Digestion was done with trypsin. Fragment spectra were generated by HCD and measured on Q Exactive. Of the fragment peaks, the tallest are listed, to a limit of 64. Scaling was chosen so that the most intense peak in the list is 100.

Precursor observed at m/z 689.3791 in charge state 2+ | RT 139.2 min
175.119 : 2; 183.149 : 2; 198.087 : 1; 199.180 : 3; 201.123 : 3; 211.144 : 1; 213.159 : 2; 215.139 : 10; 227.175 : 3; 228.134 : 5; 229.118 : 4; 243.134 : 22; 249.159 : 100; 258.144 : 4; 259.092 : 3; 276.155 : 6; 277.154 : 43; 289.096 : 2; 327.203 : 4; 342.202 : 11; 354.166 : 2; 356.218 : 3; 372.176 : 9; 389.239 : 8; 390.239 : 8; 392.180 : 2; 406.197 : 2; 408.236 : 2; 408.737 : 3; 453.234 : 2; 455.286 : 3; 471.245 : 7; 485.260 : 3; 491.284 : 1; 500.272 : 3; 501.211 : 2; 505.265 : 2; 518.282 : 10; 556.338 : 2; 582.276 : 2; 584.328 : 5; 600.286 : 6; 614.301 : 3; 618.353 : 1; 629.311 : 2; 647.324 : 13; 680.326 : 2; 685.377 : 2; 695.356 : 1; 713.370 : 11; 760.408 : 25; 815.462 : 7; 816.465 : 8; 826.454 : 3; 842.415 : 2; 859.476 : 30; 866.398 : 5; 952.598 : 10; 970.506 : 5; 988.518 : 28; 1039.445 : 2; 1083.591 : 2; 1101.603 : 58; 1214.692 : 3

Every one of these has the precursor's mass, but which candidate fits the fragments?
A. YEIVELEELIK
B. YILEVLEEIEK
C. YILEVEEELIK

YILEVLEEIEK (B).

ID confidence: 99%
Assigned peaks:
276.155 y2
389.239 y3
518.282 y4
647.324 y5
760.408 y6
859.476 y7
988.518 y8
1101.603 y9
1214.692 y10
277.154 b2
390.239 b3
618.353 b5
258.144 y2-H2O
500.272 y4-H2O
629.311 y5-H2O
970.506 y8-H2O
1083.591 y9-H2O
249.159 a2
199.180 int IL-CO
201.123 int EV-CO
213.159 int VL
215.139 int LE-CO
227.175 int IL
229.118 int EV
243.134 int LE
259.092 int EE
342.202 int LEV
354.166 int LEE-H2O
356.218 int ILE
372.176 int LEE
455.286 int ILEV
471.245 int EVLE
485.260 int LEEI